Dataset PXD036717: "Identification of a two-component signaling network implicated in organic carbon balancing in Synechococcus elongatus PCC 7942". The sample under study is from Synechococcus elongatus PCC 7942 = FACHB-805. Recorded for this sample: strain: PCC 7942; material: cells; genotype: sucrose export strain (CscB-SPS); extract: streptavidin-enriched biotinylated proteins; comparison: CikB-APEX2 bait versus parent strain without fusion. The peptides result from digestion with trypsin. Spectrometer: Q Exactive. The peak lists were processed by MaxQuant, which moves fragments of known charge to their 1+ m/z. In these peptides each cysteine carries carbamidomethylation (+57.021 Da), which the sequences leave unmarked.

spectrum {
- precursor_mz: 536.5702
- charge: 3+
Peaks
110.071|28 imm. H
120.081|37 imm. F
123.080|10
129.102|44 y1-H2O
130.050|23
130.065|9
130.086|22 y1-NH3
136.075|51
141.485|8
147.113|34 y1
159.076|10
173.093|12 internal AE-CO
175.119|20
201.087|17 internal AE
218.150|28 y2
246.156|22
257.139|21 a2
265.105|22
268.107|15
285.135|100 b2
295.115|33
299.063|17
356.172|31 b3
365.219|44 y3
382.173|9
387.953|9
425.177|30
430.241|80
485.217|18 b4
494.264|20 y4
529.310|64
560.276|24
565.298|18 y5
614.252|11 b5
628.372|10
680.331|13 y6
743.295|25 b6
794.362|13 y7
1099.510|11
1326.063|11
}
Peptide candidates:
1) FHAEEEANDAEFAK	almost certain
Theoretical neutral mass: 1606.6900 Da; Mass error: -0.7 ppm; Explained intensity: 52%; Order taken from the database: F1-H2